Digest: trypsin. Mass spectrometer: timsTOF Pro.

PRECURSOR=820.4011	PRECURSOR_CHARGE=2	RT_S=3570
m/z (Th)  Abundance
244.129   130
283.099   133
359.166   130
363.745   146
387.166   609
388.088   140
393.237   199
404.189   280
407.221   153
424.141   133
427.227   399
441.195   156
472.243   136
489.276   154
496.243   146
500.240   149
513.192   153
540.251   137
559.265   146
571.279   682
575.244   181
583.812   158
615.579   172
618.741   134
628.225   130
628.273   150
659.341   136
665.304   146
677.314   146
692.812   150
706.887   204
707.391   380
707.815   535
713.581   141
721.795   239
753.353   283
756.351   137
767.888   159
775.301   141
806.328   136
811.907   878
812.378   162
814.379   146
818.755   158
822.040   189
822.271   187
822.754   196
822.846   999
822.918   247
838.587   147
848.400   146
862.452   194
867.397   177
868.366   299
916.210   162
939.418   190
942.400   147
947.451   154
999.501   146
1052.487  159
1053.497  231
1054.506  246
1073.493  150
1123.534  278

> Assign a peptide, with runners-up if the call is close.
{"QQFIAIADYYGTLH": "secure"}

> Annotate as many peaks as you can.
571.279 b5-NH3 | 387.166 b3-NH3 | 427.227 y4 | 868.366 y7 | 753.353 y6 | 404.189 b3 | 1123.534 y10 | 939.418 y8 | 1052.487 y9 | 513.192 internal ADYY | 500.240 b4-NH3